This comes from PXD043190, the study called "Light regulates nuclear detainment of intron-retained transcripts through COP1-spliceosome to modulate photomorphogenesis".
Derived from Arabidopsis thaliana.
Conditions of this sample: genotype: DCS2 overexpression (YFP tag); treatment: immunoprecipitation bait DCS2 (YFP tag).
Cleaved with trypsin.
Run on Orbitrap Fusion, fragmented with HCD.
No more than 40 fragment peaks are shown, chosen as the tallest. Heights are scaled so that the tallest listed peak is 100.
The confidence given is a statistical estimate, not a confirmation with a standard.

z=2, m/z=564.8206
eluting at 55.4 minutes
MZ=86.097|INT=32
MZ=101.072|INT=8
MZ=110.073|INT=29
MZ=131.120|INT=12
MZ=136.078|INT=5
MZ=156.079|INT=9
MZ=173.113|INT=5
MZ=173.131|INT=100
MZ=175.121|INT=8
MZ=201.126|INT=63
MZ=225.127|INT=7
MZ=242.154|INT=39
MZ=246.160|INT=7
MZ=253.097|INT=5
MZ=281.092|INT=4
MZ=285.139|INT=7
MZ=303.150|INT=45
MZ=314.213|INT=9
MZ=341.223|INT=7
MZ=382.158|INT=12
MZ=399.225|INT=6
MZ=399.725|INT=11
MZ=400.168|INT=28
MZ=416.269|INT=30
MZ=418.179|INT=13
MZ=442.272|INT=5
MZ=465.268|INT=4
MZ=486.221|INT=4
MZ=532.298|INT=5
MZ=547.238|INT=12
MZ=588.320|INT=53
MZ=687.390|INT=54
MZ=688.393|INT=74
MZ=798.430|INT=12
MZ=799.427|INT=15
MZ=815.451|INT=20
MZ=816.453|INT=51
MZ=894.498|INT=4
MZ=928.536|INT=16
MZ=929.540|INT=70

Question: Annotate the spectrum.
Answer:
y1 175.12
y2 246.16
y4 416.27
y6 588.32
y7 687.39
y8 815.45
y9 928.54
b2 201.13
b3 314.21
b4 442.27
y8-NH3 798.43
y8-H2O++ 399.23
a2 173.13
int LQ 242.15
int VLQ 341.22
imm L/I 86.10
imm Q 101.07

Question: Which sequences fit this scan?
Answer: TVLQVGDGIAR - secure, 99%